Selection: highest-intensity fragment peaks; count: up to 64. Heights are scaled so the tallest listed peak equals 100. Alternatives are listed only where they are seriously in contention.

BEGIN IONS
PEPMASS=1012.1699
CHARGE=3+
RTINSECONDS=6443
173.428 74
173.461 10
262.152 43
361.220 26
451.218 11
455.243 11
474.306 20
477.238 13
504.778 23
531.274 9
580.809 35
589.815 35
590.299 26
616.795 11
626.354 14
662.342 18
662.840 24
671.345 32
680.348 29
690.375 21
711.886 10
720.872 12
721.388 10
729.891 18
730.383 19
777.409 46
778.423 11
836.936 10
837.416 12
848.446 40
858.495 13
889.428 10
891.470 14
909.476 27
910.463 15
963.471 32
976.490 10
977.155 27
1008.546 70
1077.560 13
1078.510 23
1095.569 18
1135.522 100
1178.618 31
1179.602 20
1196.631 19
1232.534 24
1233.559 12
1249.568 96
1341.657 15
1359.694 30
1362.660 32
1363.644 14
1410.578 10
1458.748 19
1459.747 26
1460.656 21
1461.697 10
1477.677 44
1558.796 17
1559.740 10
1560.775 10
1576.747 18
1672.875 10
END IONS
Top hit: LLTHGTQSAVSTYVVDLNGDDASTDLVSR (99%)
Modified residues: none; Elemental formula: C128H208N36O49; Share of listed intensity explained: 73%; Bonds covered: 18 of 28; Precursor neutral mass: 3033.488 Da; Residues the ladder does not order: L1-A9, T24-D25, S28-R29
Assignments:
* 1135.52 = y11
* 1249.57 = y12
* 1008.55 = b10
* 777.41 = y7
* 1477.68 = y14
* 262.15 = y2
* 848.45 = y8
* 589.82 = b12-H2O++
* 1362.66 = y13
* 963.47 = y9
* 671.35 = b13-H2O++
* 1178.62 = b12-H2O
* 1359.69 = b13
* 680.35 = b13++
* 909.48 = b9
* 361.22 = y3
* 590.30 = b12-NH3++
* 1459.75 = b14 13C
* 1232.53 = y12-NH3
* 504.78 = b10++
* 1078.51 = y10
* 1460.66 = y14-NH3
* 690.38 = y6
* 474.31 = y4
* 1179.60 = b12-NH3
* 1196.63 = b12
* 1458.75 = b14
* 729.89 = b14++
* 1095.57 = b11
* 1576.75 = y15
* 891.47 = b9-H2O
* 477.24 = int. YVVD
* 1077.56 = b11-H2O
* 720.87 = b14-H2O++
* 455.24 = b9++
* 451.22 = int. VSTY
* 836.94 = b16++
* 1672.88 = b16
* 1559.74 = y15-NH3

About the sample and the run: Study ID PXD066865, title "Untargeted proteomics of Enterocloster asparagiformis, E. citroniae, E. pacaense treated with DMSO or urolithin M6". Recorded for this sample: material: cell lysate; treatment: vehicle (DMSO); time: 4 h. Proteolysis: trypsin. Recorded on Orbitrap Fusion.